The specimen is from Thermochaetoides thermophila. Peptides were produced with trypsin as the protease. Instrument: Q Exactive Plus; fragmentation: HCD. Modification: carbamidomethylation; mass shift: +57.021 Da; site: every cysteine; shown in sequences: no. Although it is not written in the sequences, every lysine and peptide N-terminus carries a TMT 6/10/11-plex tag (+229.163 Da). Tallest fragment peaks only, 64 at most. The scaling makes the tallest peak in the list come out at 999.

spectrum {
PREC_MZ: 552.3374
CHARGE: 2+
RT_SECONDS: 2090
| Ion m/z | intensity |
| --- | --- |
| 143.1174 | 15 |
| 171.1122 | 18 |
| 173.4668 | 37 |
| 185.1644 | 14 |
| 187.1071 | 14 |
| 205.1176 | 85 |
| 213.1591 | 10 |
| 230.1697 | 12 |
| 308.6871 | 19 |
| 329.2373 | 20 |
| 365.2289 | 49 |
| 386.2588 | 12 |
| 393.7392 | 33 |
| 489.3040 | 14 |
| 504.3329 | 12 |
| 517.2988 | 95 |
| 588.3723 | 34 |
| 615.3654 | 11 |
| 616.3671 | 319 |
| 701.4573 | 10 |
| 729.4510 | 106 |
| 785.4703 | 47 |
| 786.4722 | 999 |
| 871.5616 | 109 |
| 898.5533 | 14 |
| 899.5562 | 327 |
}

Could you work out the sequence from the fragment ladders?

In neutral form, the 2+ precursor at m/z 552.3374 has a mass of 1102.660 Da.

Starting from a proton (1.007), the b series reads from the N-terminus:
b1 329.2373: +328.2300 = V with the terminal +229.16
b2 386.2588: +57.0215 = G
b3 517.2988: +131.0400 = M
b4 616.3671: +99.0683 = V
b5 729.4510: +113.0839 = L/I
b6 786.4722: +57.0212 = G
b7 899.5562: +113.0840 = L/I
Last b -> MH+ - H2O (whole peptide): 186.10 = a gap (could be S + V, in either order)

That gives VGMVLGL[186.10]; these steps do not settle the rest. I and L are not distinguished.

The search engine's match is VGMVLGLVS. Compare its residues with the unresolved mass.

- VS: calculated 186.100, observed 186.10
Calculated mass 1102.662 Da; observed 1102.660 Da.

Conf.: high
Peak annotations: LG-CO internal at 143.1174, LG internal at 171.1122, VL-CO internal at 185.1644, y2-H2O at 187.1071, y2 at 205.1176, VL internal at 213.1591, tag ion at 230.1697, b1 at 329.2373, b2 at 386.2588, a3 at 489.3040, b3 at 517.2988, a4 at 588.3723, b4 at 616.3671, a5 at 701.4573, b5 at 729.4510, b6 at 786.4722, a7 at 871.5616, b7 at 899.5562